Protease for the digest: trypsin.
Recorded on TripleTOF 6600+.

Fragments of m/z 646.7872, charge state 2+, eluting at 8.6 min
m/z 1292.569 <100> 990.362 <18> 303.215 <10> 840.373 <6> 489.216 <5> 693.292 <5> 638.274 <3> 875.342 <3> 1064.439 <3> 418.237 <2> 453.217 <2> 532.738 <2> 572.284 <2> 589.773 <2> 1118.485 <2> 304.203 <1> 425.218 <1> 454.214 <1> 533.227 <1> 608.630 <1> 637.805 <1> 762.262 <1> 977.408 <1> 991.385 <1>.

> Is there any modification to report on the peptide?
Yes, this peptide has carbamidomethylation on C6.

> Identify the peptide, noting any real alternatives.
DLSHFC[Carbamidomethyl]DDKR - very strong

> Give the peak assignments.
303.215 [y2], 418.237 [y3], 693.292 [y5], 840.373 [y6], 977.408 [y7], 489.216 [y7++], 1064.439 [y8], 532.738 [y8++], 453.217 [b4], 875.342 [b7], 990.362 [b8], 638.274 [prec-NH3++], 1292.569 [prec]

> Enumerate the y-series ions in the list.
y2, y3, y5, y6, y7 and y8.

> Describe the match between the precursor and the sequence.
That is an error of -1.3 ppm, since the calculated m/z is 646.7880.

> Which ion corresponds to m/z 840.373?
The peak at m/z 840.373 is assigned to y6, which represents the last 6 residues (FCDDKR), charge 1+.

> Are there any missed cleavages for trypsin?
Yes: after K9 (1 in all).